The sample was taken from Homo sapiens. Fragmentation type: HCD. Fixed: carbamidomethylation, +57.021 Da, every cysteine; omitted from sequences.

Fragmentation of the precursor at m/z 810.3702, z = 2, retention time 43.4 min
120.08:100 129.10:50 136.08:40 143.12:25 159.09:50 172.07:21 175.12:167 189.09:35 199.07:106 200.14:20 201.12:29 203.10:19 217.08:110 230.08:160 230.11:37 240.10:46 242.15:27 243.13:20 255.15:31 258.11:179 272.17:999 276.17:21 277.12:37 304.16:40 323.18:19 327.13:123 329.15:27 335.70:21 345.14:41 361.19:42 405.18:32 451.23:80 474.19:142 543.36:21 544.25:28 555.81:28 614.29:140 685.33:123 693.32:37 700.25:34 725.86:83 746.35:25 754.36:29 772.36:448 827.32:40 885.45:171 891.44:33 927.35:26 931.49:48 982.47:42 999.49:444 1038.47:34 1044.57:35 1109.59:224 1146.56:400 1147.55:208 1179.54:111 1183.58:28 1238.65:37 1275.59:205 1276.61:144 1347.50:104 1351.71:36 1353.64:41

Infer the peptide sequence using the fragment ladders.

The precursor at m/z 810.3702 with charge 2+ has a neutral mass of 1618.726 Da.

y ladder, read from the C-terminal end, beginning with water plus a proton (19.018):
y1 175.12: +156.10 = R
y2 304.16: +129.04 = E
y3 451.23: +147.07 = F
y4 614.29: +163.06 = Y
y5 685.33: +71.04 = A
y6 772.36: +87.03 = S
y7 885.45: +113.09 = L/I
y8 999.49: +114.04 = N
y9 1146.56: +147.07 = F
y10 1275.59: +129.03 = E
How far from the last y ion to MH+? 344.14 = a stretch that the mass alone does not identify

The b ladder begins at 1.007 (a proton) and is read from the N-terminus:
b2 217.08: +216.07 = possibly D + T, or E + S
b3 345.14: +128.06 = Q
b4 474.19: +129.05 = E

What the steps support is [216.07]QEFNLSAYFER; they leave the rest open. Leu and Ile weigh the same, so both are written L.

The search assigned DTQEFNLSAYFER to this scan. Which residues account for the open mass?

DT weighs 216.075, for the gap of 216.07.
Calculated mass 1618.726 Da; observed 1618.726 Da.

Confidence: 99%
Explained peaks:
772.36  y6
999.49  y8
1146.56  y9
1275.59  y10
258.11  int(QE)
885.45  y7
175.12  y1
474.19  b4
614.29  y4
327.13  b3-H2O
685.33  y5
217.08  b2
199.07  b2-H2O
120.08  immonium F
451.23  y3
240.10  int(QE-H2O)
982.47  y8-NH3
345.14  b3
136.08  immonium Y
304.16  y2
693.32  y11-H2O++
230.11  int(TQ)
277.12  int(EF)
189.09  a2
405.18  int(QEF)
201.12  int(LS)
754.36  y6-H2O